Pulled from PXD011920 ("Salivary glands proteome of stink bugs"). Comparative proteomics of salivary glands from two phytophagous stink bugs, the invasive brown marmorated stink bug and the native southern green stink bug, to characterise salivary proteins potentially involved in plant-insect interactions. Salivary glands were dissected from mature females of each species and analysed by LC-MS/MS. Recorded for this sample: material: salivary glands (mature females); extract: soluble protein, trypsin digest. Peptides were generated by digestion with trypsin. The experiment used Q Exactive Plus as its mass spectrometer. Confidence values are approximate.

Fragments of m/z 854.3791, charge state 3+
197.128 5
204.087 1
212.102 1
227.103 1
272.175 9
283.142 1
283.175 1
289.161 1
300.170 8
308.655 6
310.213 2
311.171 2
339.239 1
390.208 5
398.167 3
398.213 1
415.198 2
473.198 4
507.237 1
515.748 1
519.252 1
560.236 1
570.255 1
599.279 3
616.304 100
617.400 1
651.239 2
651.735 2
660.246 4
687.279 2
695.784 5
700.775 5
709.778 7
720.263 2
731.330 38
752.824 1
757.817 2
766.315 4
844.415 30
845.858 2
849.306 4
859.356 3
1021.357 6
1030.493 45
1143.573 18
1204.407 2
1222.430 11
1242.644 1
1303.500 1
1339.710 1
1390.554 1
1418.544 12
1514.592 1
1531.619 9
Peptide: DNKDSC(cam)EGDSGGPVIWLDPETNR
Probability correct: 0.99
Precursor mass error: +0.7 ppm
Backbone bonds with an ion: 15 of 22
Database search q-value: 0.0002
Precursor neutral mass: 2560.115 Da
Ion assignments: 197.128 [internal PV], 212.102 [internal GGP], 227.103 [internal PE], 272.175 [internal IW-CO], 289.161 [y2], 300.170 [internal IW], 308.655 [y5(2+)], 310.213 [internal PVI], 311.171 [internal GGPV], 390.208 [y3], 415.198 [internal WLD], 473.198 [b4], 507.237 [y8-NH3(2+)], 515.748 [y8(2+)], 519.252 [y4], 560.236 [b5], 599.279 [y5-NH3], 616.304 [y5], 651.239 [b13-H2O(2+)], 651.735 [b13-NH3(2+)], 660.246 [b13(2+)], 700.775 [b14-H2O(2+)], 709.778 [b14(2+)], 720.263 [b6], 731.330 [y6], 757.817 [b15-NH3(2+)], 766.315 [b15(2+)], 844.415 [y7], 849.306 [b7], 859.356 [b16(2+)], 1021.357 [b9], 1030.493 [y8], 1143.573 [y9], 1204.407 [b12-H2O], 1222.430 [b12], 1242.644 [y10], 1339.710 [y11], 1390.554 [a14], 1418.544 [b14], 1514.592 [b15-NH3], 1531.619 [b15]